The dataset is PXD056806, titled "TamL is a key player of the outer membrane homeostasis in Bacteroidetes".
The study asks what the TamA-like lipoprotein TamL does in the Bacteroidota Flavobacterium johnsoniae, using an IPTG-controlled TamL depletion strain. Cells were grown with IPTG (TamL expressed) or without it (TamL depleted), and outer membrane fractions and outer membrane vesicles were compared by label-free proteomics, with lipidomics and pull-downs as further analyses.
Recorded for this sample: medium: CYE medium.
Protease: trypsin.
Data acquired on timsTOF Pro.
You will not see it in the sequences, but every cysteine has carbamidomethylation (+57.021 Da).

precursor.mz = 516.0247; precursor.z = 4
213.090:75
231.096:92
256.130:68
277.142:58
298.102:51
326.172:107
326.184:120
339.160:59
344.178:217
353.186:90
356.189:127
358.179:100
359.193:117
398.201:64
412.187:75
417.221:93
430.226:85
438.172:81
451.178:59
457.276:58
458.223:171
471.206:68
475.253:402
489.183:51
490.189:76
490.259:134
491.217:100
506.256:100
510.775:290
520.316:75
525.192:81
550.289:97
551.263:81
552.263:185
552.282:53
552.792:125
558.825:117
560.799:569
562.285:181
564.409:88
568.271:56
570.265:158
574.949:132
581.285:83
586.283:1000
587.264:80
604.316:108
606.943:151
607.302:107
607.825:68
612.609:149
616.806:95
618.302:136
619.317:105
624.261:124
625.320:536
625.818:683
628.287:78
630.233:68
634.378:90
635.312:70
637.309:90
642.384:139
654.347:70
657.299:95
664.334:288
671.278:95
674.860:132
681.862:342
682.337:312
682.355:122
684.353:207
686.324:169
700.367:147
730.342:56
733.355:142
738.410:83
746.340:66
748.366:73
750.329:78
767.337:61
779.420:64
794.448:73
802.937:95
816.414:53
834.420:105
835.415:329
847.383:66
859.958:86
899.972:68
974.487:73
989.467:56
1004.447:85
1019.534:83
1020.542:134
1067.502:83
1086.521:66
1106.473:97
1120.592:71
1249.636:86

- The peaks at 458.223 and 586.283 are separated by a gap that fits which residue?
  Difference 128.060, in line with glutamine (Q) (residue mass 128.059).

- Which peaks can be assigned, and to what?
  b5 586.283, y11++ iso1 625.818, y10++ 560.799, y11++ 625.320, y12++ 681.862, b6-NH3 682.337, b3 344.178, b4 458.223, internal KTE 359.193, b3-H2O 326.172, y7 834.420, y6-H2O++ 358.179, y11-NH3++ 616.806, y11+++ 417.221, b2 231.096, y11 1249.636, y13++ 738.410, y9 1019.534, b2-H2O 213.090, b7-H2O 794.448, y10 1120.592, y4-H2O 457.276, b5-H2O 568.271, y10-NH3++ 552.282, y7-H2O 816.414, internal TEEE 489.183

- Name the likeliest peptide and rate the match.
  {"TEINQLIETGKTEEEAKK": 0.99}

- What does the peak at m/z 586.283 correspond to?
  Peak m/z 586.283 -> b5: the first 5 residues (TEINQ), charge 1+.

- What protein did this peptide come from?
  Arginine--tRNA ligase (argS, A5FND6), residues 207 to 224.

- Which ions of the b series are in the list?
  b2, b3, b4 and b5.